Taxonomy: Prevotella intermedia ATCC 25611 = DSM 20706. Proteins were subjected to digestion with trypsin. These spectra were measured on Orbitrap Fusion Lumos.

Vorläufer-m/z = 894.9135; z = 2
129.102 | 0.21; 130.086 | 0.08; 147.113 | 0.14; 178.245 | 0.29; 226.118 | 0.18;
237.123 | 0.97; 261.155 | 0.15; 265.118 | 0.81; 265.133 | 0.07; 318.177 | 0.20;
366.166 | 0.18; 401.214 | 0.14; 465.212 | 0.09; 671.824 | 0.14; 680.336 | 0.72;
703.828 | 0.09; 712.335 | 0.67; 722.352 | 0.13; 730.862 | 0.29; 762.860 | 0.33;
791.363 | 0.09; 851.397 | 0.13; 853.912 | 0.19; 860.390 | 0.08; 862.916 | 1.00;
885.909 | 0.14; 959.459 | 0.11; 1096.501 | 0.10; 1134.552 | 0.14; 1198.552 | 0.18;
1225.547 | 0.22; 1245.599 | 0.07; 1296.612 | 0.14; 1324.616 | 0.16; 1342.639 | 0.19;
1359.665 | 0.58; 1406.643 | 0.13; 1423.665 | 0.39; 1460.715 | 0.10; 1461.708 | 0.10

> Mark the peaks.
m/z 129.102: y(1)-H2O
m/z 130.086: y(1)-NH3
m/z 147.113: y(1)
m/z 226.118: int(PQ)
m/z 237.123: a(2)
m/z 261.155: y(2)
m/z 265.118: b(2)
m/z 318.177: y(3)
m/z 366.166: b(3)
m/z 401.214: y(4)-CH4SO
m/z 465.212: y(4)
m/z 680.336: y(12)-CH4SO^2
m/z 703.828: y(12)-NH3^2
m/z 712.335: y(12)^2
m/z 730.862: y(13)-CH4SO^2
m/z 762.860: y(13)^2
m/z 862.916: precursor-CH4SO^2
m/z 885.909: precursor-H2O^2
m/z 1096.501: b(9)
m/z 1134.552: y(10)-CH4SO
m/z 1198.552: y(10)
m/z 1225.547: b(10)
m/z 1324.616: b(11)
m/z 1359.665: y(12)-CH4SO
m/z 1406.643: y(12)-NH3
m/z 1423.665: y(12)
m/z 1460.715: y(13)-CH4SO
m/z 1461.708: y(13)-CH4SO 13C

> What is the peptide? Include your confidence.
TYTPQSFRDEVM[+15.9949]GNK (confidence 0.99)

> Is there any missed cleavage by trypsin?
Yes: after R8 (1 in all).

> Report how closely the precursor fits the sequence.
Calculated m/z 894.9147 implies an error of -1.3 ppm.

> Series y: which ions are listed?
y1, y2, y3, y4, y10, y12 and y13.

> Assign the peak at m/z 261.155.
The ion y(2) gives the peak at m/z 261.155; it corresponds to the last 2 residues (NK), charge 1+.